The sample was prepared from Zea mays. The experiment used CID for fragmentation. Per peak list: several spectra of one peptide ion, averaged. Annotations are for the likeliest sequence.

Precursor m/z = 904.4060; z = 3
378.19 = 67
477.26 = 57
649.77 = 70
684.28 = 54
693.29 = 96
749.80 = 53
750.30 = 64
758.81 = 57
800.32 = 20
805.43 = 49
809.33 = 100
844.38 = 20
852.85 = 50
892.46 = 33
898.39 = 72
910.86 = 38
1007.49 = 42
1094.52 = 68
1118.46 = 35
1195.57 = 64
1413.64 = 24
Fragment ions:
| m/z | ion |
|---|---|
| 378.19 | y4 |
| 477.26 | y5 |
| 805.43 | y8 |
| 892.46 | y9 |
| 1007.49 | y10 |
| 1094.52 | y11 |
| 1195.57 | y12 |
| 1413.64 | y14 |
| 649.77 | b12 2+ |
| 693.29 | b13 2+ |
| 758.81 | b14 2+ |
| 809.33 | b15 2+ |
| 852.85 | b16 2+ |
| 684.28 | b13-H2O 2+ |
| 749.80 | b14-H2O 2+ |
| 800.32 | b15-H2O 2+ |
| 898.39 | prec-H2O 3+ |
| 750.30 | b14-H2O 2+ M+1 |
Call: GHGYHSDGLTC(+57.02)LSMTSDSQTVVSGSK
Match confidence: highly likely
PTMs: carbamidomethylation on C11; Monoisotopic mass: 2710.1963 Da; Backbone bonds with an ion: 9 of 25; Residues whose order the peaks leave open: G1-L12, Q19-V21, S23-K26